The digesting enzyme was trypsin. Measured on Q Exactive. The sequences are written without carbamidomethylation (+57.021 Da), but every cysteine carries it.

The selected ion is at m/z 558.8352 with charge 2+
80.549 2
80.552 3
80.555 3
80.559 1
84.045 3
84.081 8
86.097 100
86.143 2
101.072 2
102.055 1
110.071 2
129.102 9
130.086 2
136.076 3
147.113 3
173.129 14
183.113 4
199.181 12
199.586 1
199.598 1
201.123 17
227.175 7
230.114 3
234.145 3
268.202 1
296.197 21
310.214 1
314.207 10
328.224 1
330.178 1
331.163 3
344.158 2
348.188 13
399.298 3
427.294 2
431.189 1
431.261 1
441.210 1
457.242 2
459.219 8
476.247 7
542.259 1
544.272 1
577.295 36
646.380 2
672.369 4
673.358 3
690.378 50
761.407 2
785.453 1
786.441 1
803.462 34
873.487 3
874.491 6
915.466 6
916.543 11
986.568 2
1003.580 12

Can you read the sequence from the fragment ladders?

A precursor at m/z 558.8352 with charge 2+ means a neutral mass of 1115.656 Da.

y-ion ladder, read starting at the C-terminus, from H2O plus a proton (19.018):
y1 147.113: +128.095 = K
y2 234.145: +87.032 = S
y3 348.188: +114.043 = N
y4 476.247: +128.059 = Q
y5 577.295: +101.048 = T
y6 690.378: +113.083 = L/I
y7 803.462: +113.084 = L/I
y8 916.543: +113.081 = L/I
y9 1003.580: +87.037 = S
From the final y ion to the whole peptide (MH+): 113.08 = L/I

b ions read from the N-terminal end; the starting point is a proton (1.007):
b2 201.123: +200.116 = a mass that would fit L/I + S, or T + V
b3 314.207: +113.084 = L/I
b4 427.294: +113.087 = L/I

Assigned peptide ISIIITQNSK, theoretical mass 1115.655 Da. These steps cannot tell L from I.

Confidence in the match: 99%
Assigned peaks:
| m/z | ion |
|---|---|
| 84.045 | Imm-Q-NH3 |
| 84.081 | Imm-K-NH3 |
| 86.097 | Imm-L/I |
| 101.072 | Imm-Q |
| 129.102 | y1-H2O |
| 130.086 | y1-NH3 |
| 147.113 | y1 |
| 173.129 | a2 |
| 183.113 | b2-H2O |
| 199.181 | II-CO internal |
| 201.123 | b2 |
| 227.175 | II internal |
| 230.114 | TQ internal |
| 234.145 | y2 |
| 296.197 | b3-H2O |
| 310.214 | IIT-H2O internal |
| 314.207 | b3 |
| 328.224 | IIT internal |
| 330.178 | y3-H2O |
| 331.163 | y3-NH3 |
| 344.158 | TQN internal |
| 348.188 | y3 |
| 399.298 | a4 |
| 427.294 | b4 |
| 431.189 | TQNS internal |
| 457.242 | ITQN internal |
| 459.219 | y4-NH3 |
| 476.247 | y4 |
| 577.295 | y5 |
| 672.369 | y6-H2O |
| 673.358 | y6-NH3 |
| 690.378 | y6 |
| 785.453 | y7-H2O |
| 786.441 | y7-NH3 |
| 803.462 | y7 |
| 916.543 | y8 |
| 1003.580 | y9 |